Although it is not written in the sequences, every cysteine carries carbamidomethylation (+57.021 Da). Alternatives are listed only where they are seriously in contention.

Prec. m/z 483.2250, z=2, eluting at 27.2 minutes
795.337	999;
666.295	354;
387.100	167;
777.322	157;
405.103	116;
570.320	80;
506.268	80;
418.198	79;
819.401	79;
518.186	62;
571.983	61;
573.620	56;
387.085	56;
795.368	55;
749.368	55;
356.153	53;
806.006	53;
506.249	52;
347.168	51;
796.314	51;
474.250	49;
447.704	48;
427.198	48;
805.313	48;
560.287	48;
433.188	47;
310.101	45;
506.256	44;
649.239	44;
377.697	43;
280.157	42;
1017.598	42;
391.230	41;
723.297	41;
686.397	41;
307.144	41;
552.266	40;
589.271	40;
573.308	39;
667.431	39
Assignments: y3 (391.230), y4 (506.268), y5 (666.295), y6 (795.337), y7++ (447.704), y6-H2O (777.322)
First choice: AVECDLMK (confidence 0.99)
Modified residues: only the fixed ones; Elemental formula: C39H68N10O14S2; Calculated mass: 964.4358 Da; Precursor error: -0.4 ppm; Intensity explained: 47%; Source protein: SDR family oxidoreductase (NEF87_002424, A0ABY6HUL1); Protein's organism: Candidatus Lokiarchaeum; Neutral mass: 964.435 Da; Order not fixed by the main ion series: L6-K8

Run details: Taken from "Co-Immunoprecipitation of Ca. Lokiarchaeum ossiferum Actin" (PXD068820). The sample originates from Candidatus Lokiarchaeum ossiferum. Conditions of this sample: material: formaldehyde-crosslinked cell lysate; treatment: IgG beads (control); extract: immunoprecipitation, on-bead digest. The sample was digested using trypsin. For these measurements the instrument was timsTOF HT.